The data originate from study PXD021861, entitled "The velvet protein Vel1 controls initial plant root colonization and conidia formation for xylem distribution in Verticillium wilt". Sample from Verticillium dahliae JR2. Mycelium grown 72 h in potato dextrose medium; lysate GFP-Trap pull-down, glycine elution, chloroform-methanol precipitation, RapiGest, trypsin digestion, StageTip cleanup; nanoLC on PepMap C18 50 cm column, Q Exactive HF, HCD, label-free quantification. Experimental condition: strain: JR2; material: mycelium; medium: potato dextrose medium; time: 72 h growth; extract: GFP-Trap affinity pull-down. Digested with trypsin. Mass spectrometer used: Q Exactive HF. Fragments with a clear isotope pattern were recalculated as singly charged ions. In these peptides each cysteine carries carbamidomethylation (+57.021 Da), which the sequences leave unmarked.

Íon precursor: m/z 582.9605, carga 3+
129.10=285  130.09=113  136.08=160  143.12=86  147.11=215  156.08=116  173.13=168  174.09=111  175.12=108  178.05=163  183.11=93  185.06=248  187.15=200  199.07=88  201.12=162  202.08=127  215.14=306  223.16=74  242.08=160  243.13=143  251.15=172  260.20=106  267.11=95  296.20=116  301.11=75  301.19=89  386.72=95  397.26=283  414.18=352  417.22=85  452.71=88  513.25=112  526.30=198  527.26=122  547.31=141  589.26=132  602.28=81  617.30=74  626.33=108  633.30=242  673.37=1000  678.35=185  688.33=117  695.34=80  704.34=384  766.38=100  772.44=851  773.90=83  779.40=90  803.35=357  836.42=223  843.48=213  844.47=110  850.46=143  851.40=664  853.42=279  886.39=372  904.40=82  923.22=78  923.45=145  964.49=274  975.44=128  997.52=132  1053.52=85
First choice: NSSKGDVDTAVFEHLK 99%
Formula: C75H119N21O27; Calculated monoisotopic mass: 1745.8584 Da; Mass error: +0.7 ppm; Explained intensity: 51%; Bond coverage: 11 of 15; Order taken from the database: N1-S2, S3-D6
Matched peaks: 129.10: y1-H2O; 130.09: y1-NH3; 147.11: y1; 174.09: a2; 185.06: b2-NH3; 202.08: b2; 223.16: int. HL-CO; 251.15: int. HL; 260.20: y2; 267.11: int. EH; 386.72: y6 2+; 397.26: y3; 414.18: int. FEH; 452.71: b9 2+; 513.25: int. VFEH; 526.30: y4; 527.26: int. FEHL; 589.26: b6; 602.28: b12-H2O 2+; 673.37: y5; 688.33: b7; 772.44: y6; 803.35: b8; 843.48: y7; 886.39: b9-H2O; 904.40: b9; 975.44: b10